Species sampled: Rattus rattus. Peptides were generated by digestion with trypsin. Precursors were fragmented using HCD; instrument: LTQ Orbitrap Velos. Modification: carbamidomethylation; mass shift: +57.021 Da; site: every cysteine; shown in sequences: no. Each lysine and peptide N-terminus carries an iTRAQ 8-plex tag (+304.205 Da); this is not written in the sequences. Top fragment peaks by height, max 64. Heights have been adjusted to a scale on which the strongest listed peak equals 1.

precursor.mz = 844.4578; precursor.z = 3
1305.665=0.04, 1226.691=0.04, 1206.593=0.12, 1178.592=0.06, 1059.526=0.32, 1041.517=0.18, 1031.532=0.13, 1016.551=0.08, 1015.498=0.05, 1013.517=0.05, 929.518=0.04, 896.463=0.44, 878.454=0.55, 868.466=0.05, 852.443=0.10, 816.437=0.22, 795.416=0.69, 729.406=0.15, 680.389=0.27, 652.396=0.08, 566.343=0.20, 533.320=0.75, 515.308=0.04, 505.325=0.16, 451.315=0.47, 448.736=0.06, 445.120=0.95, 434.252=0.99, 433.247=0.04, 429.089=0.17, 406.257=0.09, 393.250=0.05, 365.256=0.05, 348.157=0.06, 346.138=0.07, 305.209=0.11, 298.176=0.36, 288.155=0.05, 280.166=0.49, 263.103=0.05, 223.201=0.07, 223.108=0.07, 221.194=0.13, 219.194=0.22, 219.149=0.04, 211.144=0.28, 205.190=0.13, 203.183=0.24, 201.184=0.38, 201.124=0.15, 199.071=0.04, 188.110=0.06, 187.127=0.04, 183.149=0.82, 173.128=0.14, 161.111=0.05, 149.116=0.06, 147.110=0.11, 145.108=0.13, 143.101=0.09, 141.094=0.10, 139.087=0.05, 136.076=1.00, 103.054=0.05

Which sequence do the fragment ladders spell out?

Precursor (3+) at m/z 844.4578: neutral mass 2530.352 Da.

y ladder from the C-terminus, baseline water + proton = 19.018:
y1 451.315: +432.297 = K(+304.21)
y2 566.343: +115.028 = D
y3 729.406: +163.063 = Y
y4 816.437: +87.031 = S
y5 929.518: +113.081 = L/I
y6 1016.551: +87.033 = S
y8 1226.691: +210.140 = a gap that could be L/I + P
Gap between the last y ion and the whole peptide (MH+): 1304.67 = a gap of unknown composition

Starting from a proton (1.007), the b series reads from the N-terminus:
b1 434.252: +433.245 = E with the terminal +304.21
b2 533.320: +99.068 = V
b3 680.389: +147.069 = F
b4 795.416: +115.027 = D
b5 896.463: +101.047 = T
b6 1059.526: +163.063 = Y
b7 1206.593: +147.067 = F
b8 1305.665: +99.072 = V

Partial sequence: EVFDTYFV[210.140 Da]SLSYDK. L = Leu or Ile.

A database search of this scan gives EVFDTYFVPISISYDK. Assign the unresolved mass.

- PI: calculated 210.137, observed 210.140
Peptide mass: 2530.346 Da (calculated).

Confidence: near certain
Peak annotations:
136.076 immonium Y
173.128 int. IS-CO
183.149 int. PI-CO
201.124 int. IS
211.144 int. PI
263.103 int. FD
280.166 int. PIS-H2O
288.155 int. SIS
298.176 int. PIS
305.209 tag ion
406.257 a1
434.252 b1
451.315 y1
505.325 a2
515.308 b2-H2O
533.320 b2
566.343 y2
652.396 a3
680.389 b3
729.406 y3
795.416 b4
816.437 y4
868.466 a5
878.454 b5-H2O
896.463 b5
929.518 y5
1016.551 y6
1031.532 a6
1041.517 b6-H2O
1059.526 b6
1178.592 a7
1206.593 b7
1226.691 y8
1305.665 b8